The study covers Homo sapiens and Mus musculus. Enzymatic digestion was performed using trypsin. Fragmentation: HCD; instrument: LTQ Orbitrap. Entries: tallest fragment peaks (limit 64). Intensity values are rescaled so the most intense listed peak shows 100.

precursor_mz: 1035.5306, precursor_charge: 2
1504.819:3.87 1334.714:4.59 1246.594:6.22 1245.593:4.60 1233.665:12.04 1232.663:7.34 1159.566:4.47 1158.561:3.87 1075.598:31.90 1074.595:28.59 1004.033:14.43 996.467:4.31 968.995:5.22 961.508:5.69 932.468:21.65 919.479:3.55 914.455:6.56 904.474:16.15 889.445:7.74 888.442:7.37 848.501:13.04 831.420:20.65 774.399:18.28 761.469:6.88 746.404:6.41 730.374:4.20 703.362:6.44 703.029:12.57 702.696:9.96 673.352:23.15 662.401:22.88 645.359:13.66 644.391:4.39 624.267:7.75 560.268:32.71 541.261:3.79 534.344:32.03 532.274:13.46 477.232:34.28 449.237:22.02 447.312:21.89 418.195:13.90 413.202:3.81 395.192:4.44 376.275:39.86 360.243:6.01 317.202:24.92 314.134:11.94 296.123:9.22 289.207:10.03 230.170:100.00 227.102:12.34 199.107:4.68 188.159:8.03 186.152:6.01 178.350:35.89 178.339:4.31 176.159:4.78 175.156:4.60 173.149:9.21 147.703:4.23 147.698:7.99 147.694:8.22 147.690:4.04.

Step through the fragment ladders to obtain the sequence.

With m/z 1035.5306 and charge 2+, the precursor has a neutral mass of 2069.047 Da.

For the y series, read from the C-terminus and start from water plus a proton (19.018):
y1 376.275: +357.257 = K(+229.16)
y2 447.312: +71.037 = A
y3 534.344: +87.032 = S
y4 662.401: +128.057 = Q
y5 761.469: +99.068 = V
y6 848.501: +87.032 = S
y8 1074.595: +226.094 = a gap that may be E + P (this step gives no order)
y10 1232.663: +158.068 = a gap that may be A + S, or G + T (this step gives no order)
Beyond the last y ion, up to the whole peptide (MH+): 837.39 = an unassigned stretch

The b-ion series, read from the N-terminus, with a start of 1.007 (one proton):
b1 317.202: +316.195 = S with the terminal +229.16
b2 477.232: +160.030 = C(+57.02)
b3 624.267: +147.035 = M(+15.99)
b(n) 996.467: +372.200 = an unassigned stretch

Between the cleavages of b 624.267 and y 1232.663, by the precursor mass: 214.13 = a gap that may be L/I + T (this step gives no order)

Partial sequence: [TMT6plex]-SC[Carbamidomethyl]M[Oxidation][214.13 Da][158.068 Da][226.094 Da]SVQSAK[TMT6plex].

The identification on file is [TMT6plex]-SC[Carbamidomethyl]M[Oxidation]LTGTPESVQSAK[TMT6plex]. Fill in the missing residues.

Gap 214.13 -> LT (214.132)
Gap 158.068 -> GT (158.069)
Gap 226.094 -> PE (226.095)
Calculated mass 2069.054 Da; observed 2069.047 Da.

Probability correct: 99%
Peak annotations: 230.170 cleaved tag | 289.207 a1 | 296.123 int(PES-H2O) | 314.134 int(PES) | 317.202 b1 | 376.275 y1 | 413.202 int(PESV) | 447.312 y2 | 449.237 a2 | 477.232 b2 | 534.344 y3 | 541.261 int(PESVQ) | 560.268 b3-CH4SO | 624.267 b3 | 644.391 y4-H2O | 662.401 y4 | 673.352 b4-CH4SO | 761.469 y5 | 774.399 b5-CH4SO | 831.420 b6-CH4SO | 848.501 y6 | 932.468 b7-CH4SO | 996.467 b7 | 1074.595 y8 | 1075.598 y8 iso1 | 1158.561 b9-CH4SO | 1159.566 b9-CH4SO iso1 | 1232.663 y10 | 1245.593 b10-CH4SO | 1246.594 b10-CH4SO iso1